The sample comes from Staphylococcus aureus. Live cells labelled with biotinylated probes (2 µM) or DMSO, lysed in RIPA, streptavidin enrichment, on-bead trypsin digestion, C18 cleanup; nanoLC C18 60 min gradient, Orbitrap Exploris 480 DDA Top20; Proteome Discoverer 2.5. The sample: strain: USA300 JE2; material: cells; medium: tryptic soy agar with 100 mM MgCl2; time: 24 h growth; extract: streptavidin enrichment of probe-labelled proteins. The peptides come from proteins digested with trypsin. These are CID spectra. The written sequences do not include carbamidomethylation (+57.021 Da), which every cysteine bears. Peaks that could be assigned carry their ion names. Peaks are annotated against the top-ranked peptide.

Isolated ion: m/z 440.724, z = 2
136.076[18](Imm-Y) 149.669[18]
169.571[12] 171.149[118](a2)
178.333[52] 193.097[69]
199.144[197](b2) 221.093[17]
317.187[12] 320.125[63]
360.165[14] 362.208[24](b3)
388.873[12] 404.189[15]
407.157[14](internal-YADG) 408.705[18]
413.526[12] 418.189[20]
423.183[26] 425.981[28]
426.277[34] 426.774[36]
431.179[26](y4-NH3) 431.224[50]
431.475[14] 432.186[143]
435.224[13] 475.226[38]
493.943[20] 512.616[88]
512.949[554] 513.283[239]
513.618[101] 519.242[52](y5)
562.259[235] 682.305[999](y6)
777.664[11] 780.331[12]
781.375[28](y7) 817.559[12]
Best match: VVYADGEK
Est. probability: 45%
Other possibilities: none close